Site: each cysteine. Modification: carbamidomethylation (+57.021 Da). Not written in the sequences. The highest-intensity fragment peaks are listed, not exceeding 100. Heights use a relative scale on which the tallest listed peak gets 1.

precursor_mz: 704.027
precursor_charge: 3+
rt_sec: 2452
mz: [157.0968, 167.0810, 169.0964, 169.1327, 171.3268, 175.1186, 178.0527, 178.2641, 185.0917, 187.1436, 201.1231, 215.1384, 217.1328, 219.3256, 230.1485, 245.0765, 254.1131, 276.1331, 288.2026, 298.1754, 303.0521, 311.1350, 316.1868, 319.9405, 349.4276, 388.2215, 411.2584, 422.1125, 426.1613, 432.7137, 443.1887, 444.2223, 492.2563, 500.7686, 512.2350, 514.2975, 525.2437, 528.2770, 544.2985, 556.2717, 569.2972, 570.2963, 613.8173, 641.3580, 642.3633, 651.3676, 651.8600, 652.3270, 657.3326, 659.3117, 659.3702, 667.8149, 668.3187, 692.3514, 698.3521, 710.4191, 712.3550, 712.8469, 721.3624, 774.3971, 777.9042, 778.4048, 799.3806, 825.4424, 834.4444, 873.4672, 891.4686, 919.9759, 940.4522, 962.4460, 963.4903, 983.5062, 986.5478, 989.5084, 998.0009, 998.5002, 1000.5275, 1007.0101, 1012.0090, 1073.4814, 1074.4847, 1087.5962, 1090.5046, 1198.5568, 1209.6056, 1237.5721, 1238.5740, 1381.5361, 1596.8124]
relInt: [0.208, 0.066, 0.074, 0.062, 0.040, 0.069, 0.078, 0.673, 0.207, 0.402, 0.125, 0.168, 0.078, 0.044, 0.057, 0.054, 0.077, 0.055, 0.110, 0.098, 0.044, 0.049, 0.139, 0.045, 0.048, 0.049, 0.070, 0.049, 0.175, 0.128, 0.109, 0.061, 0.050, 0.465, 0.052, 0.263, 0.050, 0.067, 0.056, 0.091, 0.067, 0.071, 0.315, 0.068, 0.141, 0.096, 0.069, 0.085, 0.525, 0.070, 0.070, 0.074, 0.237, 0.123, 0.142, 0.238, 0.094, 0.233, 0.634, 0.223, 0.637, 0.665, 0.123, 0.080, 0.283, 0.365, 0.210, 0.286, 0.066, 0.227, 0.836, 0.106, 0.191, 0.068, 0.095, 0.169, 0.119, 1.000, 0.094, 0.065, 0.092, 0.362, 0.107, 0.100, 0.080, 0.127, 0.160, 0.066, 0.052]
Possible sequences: {"PSSGNLLQSPEPSYGPARPR": "99%"}
Formula: C91H144N28O30; Share of listed intensity explained: 55%; Bonds covered: 11 of 19; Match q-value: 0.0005; Residues the ladder does not order: P10-E11, P12-P19
Peaks accounted for: a2 at 157.0968; b2-H2O at 167.0810; int. PA at 169.0964; y1 at 175.1186; b2 at 185.0917; b3-H2O at 254.1131; b4-H2O at 311.1350; b5-NH3 at 426.1613; b5 at 443.1887; y9-NH3++ at 492.2563; y9++ at 500.7686; a6 at 528.2770; b6 at 556.2717; y11++ at 613.8173; b7-NH3 at 652.3270; y12++ at 657.3326; precursor-NH3+++ at 698.3521; y13-H2O++ at 712.3550; y13-NH3++ at 712.8469; y13++ at 721.3624; y14++ at 777.9042; y14++ 13C at 778.4048; y15-H2O++ at 825.4424; y15++ at 834.4444; y16++ at 891.4686; y17++ at 919.9759; y18++ at 963.4903; y9-NH3 at 983.5062; y19-H2O++ at 998.0009; y19-NH3++ at 998.5002; y9 at 1000.5275; y19++ at 1007.0101; y11-NH3 at 1209.6056

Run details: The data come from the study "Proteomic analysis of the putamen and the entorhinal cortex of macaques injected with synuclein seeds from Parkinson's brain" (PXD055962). Experimental condition: organism: Papio (baboon). The peptides come from proteins digested with trypsin. Tandem mass spectra were obtained on Orbitrap Fusion Lumos by means of HCD fragmentation.